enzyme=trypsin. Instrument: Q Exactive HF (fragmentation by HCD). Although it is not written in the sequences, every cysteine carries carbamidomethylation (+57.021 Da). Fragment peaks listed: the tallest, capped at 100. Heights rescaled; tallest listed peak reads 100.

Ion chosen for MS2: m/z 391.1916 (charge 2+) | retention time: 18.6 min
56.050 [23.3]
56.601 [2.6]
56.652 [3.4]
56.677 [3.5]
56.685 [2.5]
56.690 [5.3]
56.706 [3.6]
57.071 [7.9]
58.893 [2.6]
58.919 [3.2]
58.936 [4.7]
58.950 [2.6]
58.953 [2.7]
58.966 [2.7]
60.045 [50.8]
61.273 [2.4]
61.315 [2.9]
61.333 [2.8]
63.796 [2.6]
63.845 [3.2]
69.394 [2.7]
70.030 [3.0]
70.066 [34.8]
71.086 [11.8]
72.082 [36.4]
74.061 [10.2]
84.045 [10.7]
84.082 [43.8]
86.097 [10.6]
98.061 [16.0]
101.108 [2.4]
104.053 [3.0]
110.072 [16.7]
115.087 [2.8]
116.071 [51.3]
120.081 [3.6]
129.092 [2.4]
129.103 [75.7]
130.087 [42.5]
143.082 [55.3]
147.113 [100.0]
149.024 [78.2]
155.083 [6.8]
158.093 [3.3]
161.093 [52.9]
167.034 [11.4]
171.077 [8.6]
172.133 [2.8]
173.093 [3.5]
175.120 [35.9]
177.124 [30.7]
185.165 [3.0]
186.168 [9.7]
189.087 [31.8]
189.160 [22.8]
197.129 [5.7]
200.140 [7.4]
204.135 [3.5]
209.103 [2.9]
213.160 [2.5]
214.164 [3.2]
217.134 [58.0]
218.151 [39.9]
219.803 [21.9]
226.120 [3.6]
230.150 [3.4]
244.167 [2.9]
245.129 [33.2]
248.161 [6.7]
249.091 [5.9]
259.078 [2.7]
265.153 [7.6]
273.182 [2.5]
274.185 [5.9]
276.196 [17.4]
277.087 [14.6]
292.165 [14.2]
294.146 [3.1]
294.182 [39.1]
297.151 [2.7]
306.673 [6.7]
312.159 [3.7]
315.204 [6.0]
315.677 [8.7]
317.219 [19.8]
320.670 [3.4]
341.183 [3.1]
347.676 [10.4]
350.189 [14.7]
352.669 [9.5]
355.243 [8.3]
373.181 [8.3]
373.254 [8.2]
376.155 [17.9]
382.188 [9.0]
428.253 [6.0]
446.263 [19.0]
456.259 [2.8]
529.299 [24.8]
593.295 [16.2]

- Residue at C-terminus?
  Lysine, written K.

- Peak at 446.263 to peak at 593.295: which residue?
  The spacing of 147.032 matches methionine (M) with oxidation, whose residue mass is 147.035.

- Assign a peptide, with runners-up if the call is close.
  - STM(+15.99)EVAK 99%

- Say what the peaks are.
  147.113 -> y1, 218.151 -> y2, 317.219 -> y3, 446.263 -> y4, 593.295 -> y5, 297.151 -> y5++, 347.676 -> y6++, 189.087 -> b2, 129.103 -> y1-H2O, 130.087 -> y1-NH3, 200.140 -> y2-H2O, 428.253 -> y4-H2O, 529.299 -> y5-CH4SO, 265.153 -> y5-CH4SO++, 315.677 -> y6-CH4SO++, 171.077 -> b2-H2O, 60.045 -> a1, 161.093 -> a2, 382.188 -> prec-H2O++, 376.155 -> int(M(+15.99)EV), 72.082 -> V immonium, 74.061 -> T immonium, 84.045 -> E-H2O immonium, 84.082 -> K-NH3 immonium, 101.108 -> K immonium, 104.053 -> M immonium

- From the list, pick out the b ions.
  b2.